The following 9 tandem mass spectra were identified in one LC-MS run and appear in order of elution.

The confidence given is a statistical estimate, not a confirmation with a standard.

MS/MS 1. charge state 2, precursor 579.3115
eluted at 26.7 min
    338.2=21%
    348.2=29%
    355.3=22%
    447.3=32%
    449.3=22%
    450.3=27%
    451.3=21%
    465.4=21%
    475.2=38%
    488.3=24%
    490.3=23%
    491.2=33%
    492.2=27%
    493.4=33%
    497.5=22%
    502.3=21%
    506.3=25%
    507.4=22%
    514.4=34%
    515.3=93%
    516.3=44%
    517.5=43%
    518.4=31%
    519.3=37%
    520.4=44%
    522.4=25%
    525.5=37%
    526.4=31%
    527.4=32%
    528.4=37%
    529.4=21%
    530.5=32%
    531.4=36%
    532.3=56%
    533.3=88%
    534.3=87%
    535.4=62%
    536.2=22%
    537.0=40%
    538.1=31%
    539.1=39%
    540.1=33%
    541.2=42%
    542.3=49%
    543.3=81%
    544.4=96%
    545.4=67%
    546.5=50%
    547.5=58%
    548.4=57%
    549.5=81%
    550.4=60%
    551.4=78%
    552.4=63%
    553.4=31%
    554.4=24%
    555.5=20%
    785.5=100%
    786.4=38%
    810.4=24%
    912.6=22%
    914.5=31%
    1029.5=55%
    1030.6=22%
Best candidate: KDEPLQVGSGK (confidence 0.90)
Marked peaks:
785.5	y8
515.3	y10(2+)
1029.5	y10
786.4	y8 13C
447.3	y5
914.5	y9
348.2	y4
506.3	b10(2+) or y10-18(2+)
810.4	b7
1030.6	y10 13C
355.3	b3-18

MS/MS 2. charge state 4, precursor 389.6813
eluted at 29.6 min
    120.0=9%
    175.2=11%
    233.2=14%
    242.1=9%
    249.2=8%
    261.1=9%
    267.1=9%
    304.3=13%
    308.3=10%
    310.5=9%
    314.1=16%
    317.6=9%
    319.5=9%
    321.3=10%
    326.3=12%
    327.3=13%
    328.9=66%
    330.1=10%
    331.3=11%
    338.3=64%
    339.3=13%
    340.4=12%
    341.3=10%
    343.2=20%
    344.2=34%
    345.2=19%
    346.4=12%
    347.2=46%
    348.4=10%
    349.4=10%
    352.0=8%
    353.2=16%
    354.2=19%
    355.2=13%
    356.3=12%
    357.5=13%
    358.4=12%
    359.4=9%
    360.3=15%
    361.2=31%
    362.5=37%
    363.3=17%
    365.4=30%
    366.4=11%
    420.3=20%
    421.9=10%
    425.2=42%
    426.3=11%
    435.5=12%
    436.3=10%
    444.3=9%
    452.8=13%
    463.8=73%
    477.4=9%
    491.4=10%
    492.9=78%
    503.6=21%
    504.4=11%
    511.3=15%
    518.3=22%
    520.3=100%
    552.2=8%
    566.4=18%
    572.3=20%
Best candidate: HESHEHINFSYR (confidence 0.99)
Marked peaks:
492.9	b8(2+)
328.9	b8(3+)
338.3	y2
425.2	y3
572.3	y4
354.2	b3
566.4	b9(2+)
175.2	y1
426.3	y3 13C
491.4	b4
267.1	b2
120.0	Imm-F

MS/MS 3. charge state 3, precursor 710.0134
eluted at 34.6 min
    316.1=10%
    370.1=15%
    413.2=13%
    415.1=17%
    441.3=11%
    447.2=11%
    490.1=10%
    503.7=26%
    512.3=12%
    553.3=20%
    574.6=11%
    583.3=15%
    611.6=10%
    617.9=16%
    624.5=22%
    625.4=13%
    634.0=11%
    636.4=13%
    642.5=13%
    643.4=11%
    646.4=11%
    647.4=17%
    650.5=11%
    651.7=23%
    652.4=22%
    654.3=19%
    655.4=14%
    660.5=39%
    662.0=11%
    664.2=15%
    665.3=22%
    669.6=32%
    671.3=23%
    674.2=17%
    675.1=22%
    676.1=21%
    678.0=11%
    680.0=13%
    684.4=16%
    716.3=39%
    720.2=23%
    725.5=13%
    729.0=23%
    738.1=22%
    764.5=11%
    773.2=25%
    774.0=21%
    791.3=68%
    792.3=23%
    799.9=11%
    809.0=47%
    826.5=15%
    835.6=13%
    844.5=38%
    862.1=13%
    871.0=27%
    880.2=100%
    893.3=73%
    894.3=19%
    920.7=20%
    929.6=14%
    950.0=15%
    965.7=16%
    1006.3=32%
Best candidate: GAAAVAAAAATTTHTAAGTNGDEK (confidence 0.90)
Marked peaks:
880.2	y19(2+)
791.3	y8
809.0	y17(2+)
660.5	b16-18(2+)
844.5	y18(2+)
669.6	b16(2+)
720.2	y7
792.3	y8 13C
738.1	y15(2+)
654.3	b9
583.3	b8 or b14(2+)
826.5	b11
370.1	b5
929.6	y20(2+)
725.5	b10
636.4	b9-18
512.3	b7
441.3	b6
634.0	b15(2+)

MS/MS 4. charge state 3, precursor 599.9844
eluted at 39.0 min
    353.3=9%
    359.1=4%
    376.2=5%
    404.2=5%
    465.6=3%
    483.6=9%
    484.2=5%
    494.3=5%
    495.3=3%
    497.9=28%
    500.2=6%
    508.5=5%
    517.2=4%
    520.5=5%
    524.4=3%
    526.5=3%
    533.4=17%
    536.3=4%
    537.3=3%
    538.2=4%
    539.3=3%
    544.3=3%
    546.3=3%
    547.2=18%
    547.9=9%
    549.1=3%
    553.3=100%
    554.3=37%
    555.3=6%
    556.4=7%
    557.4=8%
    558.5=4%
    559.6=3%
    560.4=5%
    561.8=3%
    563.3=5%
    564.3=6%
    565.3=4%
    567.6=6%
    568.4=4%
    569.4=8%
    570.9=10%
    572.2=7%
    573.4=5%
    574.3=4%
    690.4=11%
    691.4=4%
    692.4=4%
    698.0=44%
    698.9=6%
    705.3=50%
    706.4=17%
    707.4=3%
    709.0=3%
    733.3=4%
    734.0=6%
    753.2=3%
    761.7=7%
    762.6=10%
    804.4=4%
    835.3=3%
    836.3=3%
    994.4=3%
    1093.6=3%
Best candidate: AGFGAPVKEHVPNATFR (confidence 0.90)
Marked peaks:
705.3	y6
698.0	y12(2+)
497.9	b10(2+)
547.2	b11(2+)
706.4	y6 13C
353.3	y6(2+)
404.2	b5
494.3	y4
804.4	y7
1093.6	b11
994.4	b10

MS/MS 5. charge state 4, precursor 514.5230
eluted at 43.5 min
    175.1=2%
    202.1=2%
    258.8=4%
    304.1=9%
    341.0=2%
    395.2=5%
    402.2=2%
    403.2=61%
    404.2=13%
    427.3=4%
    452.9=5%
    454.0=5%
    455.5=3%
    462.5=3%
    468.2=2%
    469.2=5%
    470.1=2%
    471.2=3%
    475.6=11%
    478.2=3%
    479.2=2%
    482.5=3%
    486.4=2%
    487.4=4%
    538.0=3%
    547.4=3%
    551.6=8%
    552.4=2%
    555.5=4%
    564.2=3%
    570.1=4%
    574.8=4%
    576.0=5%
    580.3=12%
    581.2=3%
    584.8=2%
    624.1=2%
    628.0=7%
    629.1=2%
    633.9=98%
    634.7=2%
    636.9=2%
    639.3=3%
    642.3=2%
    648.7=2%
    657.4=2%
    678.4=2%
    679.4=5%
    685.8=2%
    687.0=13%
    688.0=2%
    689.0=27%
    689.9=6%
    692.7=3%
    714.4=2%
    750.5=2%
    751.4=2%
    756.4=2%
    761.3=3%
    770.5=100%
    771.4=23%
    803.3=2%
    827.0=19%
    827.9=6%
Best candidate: GVC[+57.0215]VLLHQPKDEYIVER (confidence 0.99)
Marked peaks:
770.5	b13(2+)
633.9	y15(3+)
403.2	y3
689.0	b12(2+)
827.0	b14(2+)
404.2	y3 13C
580.3	y14(3+)
304.1	y2
679.4	y5

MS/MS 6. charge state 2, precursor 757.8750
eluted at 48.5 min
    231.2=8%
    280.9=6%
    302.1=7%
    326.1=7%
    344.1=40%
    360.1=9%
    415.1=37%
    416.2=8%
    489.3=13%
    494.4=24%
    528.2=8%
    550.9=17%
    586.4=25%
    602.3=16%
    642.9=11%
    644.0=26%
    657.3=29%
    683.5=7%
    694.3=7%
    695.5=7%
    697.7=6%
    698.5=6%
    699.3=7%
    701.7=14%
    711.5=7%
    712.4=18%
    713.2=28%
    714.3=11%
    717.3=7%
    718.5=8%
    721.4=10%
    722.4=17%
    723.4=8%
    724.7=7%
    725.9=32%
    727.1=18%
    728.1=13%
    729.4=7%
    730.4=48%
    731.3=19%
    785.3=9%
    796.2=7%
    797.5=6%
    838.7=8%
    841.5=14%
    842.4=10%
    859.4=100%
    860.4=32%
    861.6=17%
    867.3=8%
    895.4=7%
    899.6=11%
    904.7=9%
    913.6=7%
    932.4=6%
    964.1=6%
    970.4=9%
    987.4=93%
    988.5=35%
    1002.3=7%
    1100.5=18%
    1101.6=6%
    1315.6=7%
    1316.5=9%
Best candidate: [+42.0106]-ADDAIKEQLENAR (confidence 0.99)
Marked peaks:
859.4	y7
987.4	y8
730.4	y6
344.1	b3
415.1	b4
988.5	y8 13C
860.4	y7 13C
713.2	y6-17
644.0	y11(2+)
586.4	y10(2+)
494.4	y8(2+)
731.3	y6 13C
712.4	y6-18
1100.5	y9
550.9	y9(2+)
602.3	y5
489.3	y4
714.3	y6-17 13C
360.1	y3
785.3	b7
970.4	y8-17
528.2	b5
416.2	b4 13C
913.6	b8
895.4	b8-18
326.1	b3-18
1101.6	y9 13C

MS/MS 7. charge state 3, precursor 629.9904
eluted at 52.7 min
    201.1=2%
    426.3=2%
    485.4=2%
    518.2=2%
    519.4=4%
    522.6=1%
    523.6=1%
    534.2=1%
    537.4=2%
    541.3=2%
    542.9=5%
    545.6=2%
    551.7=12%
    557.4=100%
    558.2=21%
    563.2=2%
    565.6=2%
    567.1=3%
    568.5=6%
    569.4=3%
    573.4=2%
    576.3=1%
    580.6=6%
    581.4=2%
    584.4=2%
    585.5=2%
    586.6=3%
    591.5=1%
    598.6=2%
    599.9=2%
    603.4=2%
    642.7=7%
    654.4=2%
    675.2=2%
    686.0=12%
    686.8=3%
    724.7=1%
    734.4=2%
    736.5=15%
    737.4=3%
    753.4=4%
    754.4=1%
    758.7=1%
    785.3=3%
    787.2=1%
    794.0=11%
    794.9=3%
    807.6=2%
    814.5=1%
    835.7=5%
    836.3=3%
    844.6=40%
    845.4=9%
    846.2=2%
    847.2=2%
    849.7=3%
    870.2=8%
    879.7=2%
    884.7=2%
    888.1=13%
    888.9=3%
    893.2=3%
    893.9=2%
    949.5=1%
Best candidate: LSTDTSFVNGIVLDHGGR (confidence 0.99)
Marked peaks:
557.4	y16-18(3+)
844.6	y16(2+)
736.5	y14(2+)
888.1	y17(2+)
686.0	y13(2+)
794.0	y15(2+)
642.7	y12(2+)
568.5	b11(2+)
519.4	y10(2+)
753.4	y7
654.4	y6
754.4	y7 13C

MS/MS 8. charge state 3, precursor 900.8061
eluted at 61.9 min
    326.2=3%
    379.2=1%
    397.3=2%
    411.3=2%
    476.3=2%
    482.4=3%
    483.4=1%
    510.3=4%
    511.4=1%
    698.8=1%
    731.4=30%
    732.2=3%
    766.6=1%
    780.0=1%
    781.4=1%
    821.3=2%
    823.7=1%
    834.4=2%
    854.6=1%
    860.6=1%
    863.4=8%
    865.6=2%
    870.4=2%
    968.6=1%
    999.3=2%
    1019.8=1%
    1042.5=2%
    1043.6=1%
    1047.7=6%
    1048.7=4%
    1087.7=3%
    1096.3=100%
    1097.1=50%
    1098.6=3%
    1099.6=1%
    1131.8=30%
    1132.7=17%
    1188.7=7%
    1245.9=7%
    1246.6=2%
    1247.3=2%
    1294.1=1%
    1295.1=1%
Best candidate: LPDIAPPLLEMQQRPPALEDETAR (confidence 0.90)
Marked peaks:
1096.3	y19(2+)
1131.8	y20(2+)
731.4	y19(3+)
863.4	y23(3+)
1245.9	y22(2+)
1047.7	y18(2+)
510.3	b5
482.4	a5
1098.6	y10
326.2	b3
476.3	y4
1099.6	y10 13C
511.4	b5 13C

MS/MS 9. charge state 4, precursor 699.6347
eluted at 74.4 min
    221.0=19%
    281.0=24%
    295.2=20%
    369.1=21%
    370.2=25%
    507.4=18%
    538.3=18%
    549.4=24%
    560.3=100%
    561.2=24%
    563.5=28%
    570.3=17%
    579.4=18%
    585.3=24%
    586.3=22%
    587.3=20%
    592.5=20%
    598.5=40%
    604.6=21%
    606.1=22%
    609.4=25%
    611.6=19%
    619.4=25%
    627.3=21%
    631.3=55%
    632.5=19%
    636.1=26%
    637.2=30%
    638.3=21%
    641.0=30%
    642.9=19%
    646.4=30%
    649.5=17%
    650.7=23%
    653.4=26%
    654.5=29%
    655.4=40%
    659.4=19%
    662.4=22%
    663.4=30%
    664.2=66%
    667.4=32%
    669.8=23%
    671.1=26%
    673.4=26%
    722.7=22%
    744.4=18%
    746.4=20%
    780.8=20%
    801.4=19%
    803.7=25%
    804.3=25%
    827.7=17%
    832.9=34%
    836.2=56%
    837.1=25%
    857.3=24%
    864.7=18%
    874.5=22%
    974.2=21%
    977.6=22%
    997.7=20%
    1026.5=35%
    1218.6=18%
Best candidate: TNKVDIVAGNIATGEAAAELILAGADGLK (confidence 0.90)
Marked peaks:
560.3	y6
836.2	y18(2+)
631.3	y7
1026.5	b21(2+)
563.5	b11(2+)
671.1	b6
561.2	y6 13C
857.3	y9
632.5	y7 13C
744.4	y8
649.5	b13(2+)

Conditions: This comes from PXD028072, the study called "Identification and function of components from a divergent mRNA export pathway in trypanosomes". The sample was prepared from Trypanosoma cruzi Dm28c. Recorded for this sample: strain: Dm28c; treatment: pull-down bait TcSub2. The protease here was trypsin. Measured on LTQ Orbitrap XL ETD. Fragments were measured at unit resolution, so match them within 0.5 m/z.